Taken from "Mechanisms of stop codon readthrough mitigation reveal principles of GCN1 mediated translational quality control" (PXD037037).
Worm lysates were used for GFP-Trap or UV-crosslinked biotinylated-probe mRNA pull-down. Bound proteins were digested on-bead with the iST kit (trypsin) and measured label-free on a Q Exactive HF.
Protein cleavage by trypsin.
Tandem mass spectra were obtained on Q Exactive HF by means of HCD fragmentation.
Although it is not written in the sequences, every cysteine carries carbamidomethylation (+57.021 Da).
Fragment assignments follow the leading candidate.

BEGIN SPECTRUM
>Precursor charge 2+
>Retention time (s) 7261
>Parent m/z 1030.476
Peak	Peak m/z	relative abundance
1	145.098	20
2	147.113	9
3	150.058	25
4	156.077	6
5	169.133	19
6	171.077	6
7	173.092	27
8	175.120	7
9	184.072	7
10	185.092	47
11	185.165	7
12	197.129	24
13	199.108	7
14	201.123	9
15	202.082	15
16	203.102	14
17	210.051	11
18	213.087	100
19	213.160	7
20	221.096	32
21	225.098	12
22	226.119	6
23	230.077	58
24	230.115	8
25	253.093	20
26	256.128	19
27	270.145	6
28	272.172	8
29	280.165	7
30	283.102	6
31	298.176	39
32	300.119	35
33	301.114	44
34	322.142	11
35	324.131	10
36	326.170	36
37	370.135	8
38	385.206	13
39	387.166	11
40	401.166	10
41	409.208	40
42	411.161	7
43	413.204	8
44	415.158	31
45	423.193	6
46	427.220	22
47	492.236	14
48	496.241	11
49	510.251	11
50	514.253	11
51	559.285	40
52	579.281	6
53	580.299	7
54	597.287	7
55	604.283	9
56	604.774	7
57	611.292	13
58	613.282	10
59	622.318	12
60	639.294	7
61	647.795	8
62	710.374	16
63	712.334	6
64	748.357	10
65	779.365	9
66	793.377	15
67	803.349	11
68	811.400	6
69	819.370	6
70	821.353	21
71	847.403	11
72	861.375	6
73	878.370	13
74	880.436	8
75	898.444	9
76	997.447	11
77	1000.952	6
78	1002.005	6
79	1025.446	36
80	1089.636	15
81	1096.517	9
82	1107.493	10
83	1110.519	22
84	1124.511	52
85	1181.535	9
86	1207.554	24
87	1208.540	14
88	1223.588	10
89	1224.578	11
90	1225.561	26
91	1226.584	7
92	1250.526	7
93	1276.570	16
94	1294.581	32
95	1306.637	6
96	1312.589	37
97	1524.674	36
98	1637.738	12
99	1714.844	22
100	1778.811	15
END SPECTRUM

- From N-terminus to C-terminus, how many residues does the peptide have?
  Its length is 20 residues.

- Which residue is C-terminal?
  M = methionine.

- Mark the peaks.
  150.058 is y1 +M | 221.096 is y2 +A | 322.142 is y3 +T | 423.193 is y4 +T | 748.357 is y7 +PDI | 230.077 is b2 +ND | 301.114 is b3 +A | 415.158 is b4 +N | 821.353 is b8 | 878.370 is b9 +G | 1025.446 is b10 +F | 1124.511 is b11 +V | 1225.561 is b12 +T | 613.282 is b12^2 | 1312.589 is b13 +S | 1524.674 is b15 +PD | 1637.738 is b16 +I | 283.102 is b3-H2O | 803.349 is b8-H2O | 1107.493 is b11-NH3 | 1207.554 is b12-H2O | 1208.540 is b12-NH3 | 604.283 is b12-H2O^2 | 604.774 is b12-NH3^2 | 1294.581 is b13-H2O | 647.795 is b13-H2O^2 | 202.082 is a2 | 997.447 is a10 | 1096.517 is a11 | 270.145 is internal-PAT | 300.119 is internal-SPD | 326.170 is internal-PDI | 385.206 is internal-VTSP | 401.166 is internal-TSPD | 413.204 is internal-SPDI | 427.220 is internal-PDIT | 611.292 is internal-PATHGF

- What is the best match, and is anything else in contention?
  1) NDANPATHGFVTSPDITTAM, confident, 99%